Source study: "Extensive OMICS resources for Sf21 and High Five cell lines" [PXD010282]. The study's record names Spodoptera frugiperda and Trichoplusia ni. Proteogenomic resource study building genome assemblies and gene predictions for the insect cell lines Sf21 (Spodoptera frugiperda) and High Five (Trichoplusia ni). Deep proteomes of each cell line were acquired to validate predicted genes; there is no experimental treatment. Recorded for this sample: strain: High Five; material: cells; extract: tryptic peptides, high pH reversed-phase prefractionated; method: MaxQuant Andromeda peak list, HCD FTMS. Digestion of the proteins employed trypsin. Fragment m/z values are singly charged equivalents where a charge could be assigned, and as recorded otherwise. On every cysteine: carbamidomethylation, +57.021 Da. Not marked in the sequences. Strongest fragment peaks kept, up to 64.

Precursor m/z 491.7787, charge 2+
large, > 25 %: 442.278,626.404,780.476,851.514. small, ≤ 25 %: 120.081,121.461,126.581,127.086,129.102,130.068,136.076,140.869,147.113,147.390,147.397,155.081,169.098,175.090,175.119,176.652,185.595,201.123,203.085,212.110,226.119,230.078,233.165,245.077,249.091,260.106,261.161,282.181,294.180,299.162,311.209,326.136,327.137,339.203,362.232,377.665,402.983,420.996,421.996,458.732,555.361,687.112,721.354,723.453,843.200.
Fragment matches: y_4 = 442.28; y_8 = 780.48; y_9 = 851.51; y_6 = 626.40; y_7^2 = 362.23; a_2 = 175.09; y_5 = 555.36; y_7 = 723.45; b_2 = 203.09; int AGP = 226.12; y_1 = 175.12; int GPAL = 339.20; int PAL = 282.18; int PA = 169.10; b_3 = 260.11; int GP-28 = 127.09; int GP = 155.08
Top hit: MAGPALPAVR
Estimated confidence: 99%
Not ruled out: none
PTMs: none
Theoretical neutral mass: 981.5430 Da
Precursor error: -0.1 ppm
Intensity explained: 64%
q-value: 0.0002
Protein match: Uncharacterized protein LOC113498263 (LOC113498263, A0A7E5W065)
Taxon: Trichoplusia ni
Stretches of unproven order: P7-V9